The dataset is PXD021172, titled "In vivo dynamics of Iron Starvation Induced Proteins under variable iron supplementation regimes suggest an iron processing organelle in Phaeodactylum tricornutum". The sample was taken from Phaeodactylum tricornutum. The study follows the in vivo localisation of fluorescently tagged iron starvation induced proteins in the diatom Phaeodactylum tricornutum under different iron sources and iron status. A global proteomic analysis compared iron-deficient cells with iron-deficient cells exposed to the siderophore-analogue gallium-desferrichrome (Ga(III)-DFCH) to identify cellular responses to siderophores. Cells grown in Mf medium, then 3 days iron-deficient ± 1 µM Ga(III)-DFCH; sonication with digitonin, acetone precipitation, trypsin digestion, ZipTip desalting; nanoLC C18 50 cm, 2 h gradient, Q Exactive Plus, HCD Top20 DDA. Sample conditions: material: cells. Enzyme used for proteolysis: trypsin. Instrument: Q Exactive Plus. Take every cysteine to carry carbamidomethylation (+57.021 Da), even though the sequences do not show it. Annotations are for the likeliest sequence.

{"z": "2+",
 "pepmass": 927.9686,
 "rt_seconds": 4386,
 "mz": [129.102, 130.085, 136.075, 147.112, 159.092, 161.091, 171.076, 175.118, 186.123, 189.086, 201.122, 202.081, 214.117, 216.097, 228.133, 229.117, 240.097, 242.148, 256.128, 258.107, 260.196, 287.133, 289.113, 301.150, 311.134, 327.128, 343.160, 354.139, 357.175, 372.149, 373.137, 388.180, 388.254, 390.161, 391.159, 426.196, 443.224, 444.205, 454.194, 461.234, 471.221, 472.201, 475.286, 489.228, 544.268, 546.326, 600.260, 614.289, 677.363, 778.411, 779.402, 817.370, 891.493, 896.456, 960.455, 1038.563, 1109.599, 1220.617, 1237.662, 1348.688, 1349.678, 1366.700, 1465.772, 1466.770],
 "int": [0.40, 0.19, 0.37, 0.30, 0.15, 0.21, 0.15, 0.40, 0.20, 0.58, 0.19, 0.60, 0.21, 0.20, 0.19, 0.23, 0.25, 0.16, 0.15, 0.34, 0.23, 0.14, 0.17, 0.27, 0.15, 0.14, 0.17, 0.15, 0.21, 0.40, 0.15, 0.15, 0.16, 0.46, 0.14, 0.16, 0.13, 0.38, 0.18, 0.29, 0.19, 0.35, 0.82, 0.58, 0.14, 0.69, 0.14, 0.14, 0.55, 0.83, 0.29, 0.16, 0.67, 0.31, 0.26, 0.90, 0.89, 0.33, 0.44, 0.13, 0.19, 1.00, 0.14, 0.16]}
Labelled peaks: y1-H2O 129.102 | y1-NH3 130.085 | y1 147.112 | a2 161.091 | b2-H2O 171.076 | int. NV-CO 186.123 | b2 189.086 | int. VE-CO 201.122 | int. SN 202.081 | int. NV 214.117 | int. SQ 216.097 | int. VE 229.117 | int. QI 242.148 | b3-H2O 258.107 | y2 260.196 | int. ASQ 287.133 | int. SSN 289.113 | int. SNV 301.150 | int. NVE 343.160 | int. VEQ 357.175 | b4-H2O 372.149 | b4-NH3 373.137 | int. SSNV 388.180 | y3 388.254 | b4 390.161 | a5 461.234 | b5-H2O 471.221 | b5-NH3 472.201 | y4 475.286 | b5 489.228 | y5 546.326 | b6-H2O 600.260 | y6 677.363 | y7 778.411 | b8 817.370 | y8 891.493 | y9 1038.563 | y10 1109.599 | y11 1237.662 | y12-H2O 1348.688 | y12-NH3 1349.678 | y12 1366.700 | y13 1465.772 | y13 M+1 1466.770
Matches:
#1 TSSNVEQAFLTMASQIK, confident, 99%
Precursor mass error: +1.8 ppm
Cleavages seen: 14 of 16
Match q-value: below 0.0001
Source protein: Uncharacterized protein (PTTT1_LOCUS22837, A0A8J9S6A1)
Location: 109-125
Observed mass: 1853.923 Da
Order not shown by the fragments: T1-S2, S3-N4